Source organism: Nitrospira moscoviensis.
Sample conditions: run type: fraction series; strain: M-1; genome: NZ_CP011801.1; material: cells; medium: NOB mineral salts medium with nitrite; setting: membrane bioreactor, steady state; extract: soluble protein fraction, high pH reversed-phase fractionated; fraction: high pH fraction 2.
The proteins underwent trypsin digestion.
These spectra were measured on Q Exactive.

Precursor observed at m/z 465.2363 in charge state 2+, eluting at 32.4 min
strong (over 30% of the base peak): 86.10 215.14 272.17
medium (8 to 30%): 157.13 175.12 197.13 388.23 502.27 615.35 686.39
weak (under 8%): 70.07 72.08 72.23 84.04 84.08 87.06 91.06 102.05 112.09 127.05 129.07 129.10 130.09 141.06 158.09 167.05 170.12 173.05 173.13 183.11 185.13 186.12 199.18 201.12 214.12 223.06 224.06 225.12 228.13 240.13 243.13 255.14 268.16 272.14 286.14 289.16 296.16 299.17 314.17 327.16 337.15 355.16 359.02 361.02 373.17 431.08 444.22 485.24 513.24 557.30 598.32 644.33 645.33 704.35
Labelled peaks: 175.12 y1 +R, 272.17 y2 +P, 444.22 y4 +GD, 557.30 y5 +L, 644.33 y6 +S, 173.05 b2 +GD, 286.14 b3 +L, 373.17 b4 +S, 158.09 y1-17, 255.14 y2-17, 355.16 b4-18, 173.13 int LS-28, 183.11 int LS-18, 201.12 int LS, 70.07 immonium P, 86.10 immonium L/I, 112.09 immonium R-17
Sequences that fit: {"GDLSLGDPR": "99%"}
Monoisotopic mass: 928.4614 Da
Precursor error: -3.6 ppm
Explained intensity: 49%
Cleavages seen: 6 of 8
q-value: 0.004
Precursor neutral mass: 928.458 Da
Stretches of unproven order: G1-D2, G6-D7